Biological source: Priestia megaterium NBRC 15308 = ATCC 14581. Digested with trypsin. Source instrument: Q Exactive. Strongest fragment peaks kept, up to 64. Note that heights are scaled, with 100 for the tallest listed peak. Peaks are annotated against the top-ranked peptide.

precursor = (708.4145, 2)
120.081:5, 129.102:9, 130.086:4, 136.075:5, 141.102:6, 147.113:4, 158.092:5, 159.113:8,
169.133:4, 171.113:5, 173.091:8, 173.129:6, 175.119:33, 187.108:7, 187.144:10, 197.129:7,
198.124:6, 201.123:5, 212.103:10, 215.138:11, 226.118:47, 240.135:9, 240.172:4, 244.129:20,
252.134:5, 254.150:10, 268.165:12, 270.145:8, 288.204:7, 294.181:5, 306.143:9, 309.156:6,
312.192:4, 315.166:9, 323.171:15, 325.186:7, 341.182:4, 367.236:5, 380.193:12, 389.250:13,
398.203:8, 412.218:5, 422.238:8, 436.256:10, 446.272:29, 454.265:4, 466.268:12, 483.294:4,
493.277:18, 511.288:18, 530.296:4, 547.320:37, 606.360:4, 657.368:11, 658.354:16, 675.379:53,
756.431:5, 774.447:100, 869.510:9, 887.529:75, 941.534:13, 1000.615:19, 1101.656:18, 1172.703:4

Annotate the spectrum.
y1 = 175.12; y2 = 288.20; y3 = 389.25; y4 = 446.27; y5 = 547.32; y6 = 675.38; y7 = 774.45; y8 = 887.53; y9 = 1000.62; y10 = 1101.66; y11 = 1172.70; b3 = 244.13; b4 = 315.17; b9 = 869.51; y1-NH3 = 158.09; y5-NH3 = 530.30; y6-H2O = 657.37; y6-NH3 = 658.35; y7-H2O = 756.43; b3-H2O = 226.12; b5-H2O = 398.20; b6-H2O = 511.29; SV-CO internal = 159.11; VA internal = 171.11; AT internal = 173.09; SV internal = 187.11; TL-CO internal = 187.14; TL-H2O internal = 197.13; TL internal = 215.14

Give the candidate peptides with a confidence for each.
* GSVATLLVQTGTLR - 0.99